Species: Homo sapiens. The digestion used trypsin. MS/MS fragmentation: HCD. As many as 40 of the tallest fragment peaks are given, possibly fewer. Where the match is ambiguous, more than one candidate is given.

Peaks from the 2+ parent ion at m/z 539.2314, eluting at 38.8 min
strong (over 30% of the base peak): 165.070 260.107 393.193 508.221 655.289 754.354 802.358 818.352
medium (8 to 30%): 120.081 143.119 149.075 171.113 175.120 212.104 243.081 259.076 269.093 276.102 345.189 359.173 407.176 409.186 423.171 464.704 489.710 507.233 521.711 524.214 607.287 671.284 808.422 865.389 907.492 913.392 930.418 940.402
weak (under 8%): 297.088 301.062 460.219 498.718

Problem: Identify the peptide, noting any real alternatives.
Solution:
1) M(ox)QFFDSMR, 0.99

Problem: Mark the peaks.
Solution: imm F (120.081); y1 (175.120); b2-CH4SO (212.104); b2-NH3 (259.076); b2 (276.102); b3-CH4SO (359.173); y3 (393.193); b3 (423.171); precursor-CH4SO^2 (507.233); y4 (508.221); y5 (655.289); y6 (802.358); y7-NH3 (913.392); y7 (930.418)

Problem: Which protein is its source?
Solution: Potassium voltage-gated channel subfamily A member 10 (KCNA10, Q16322), residues 119 to 126.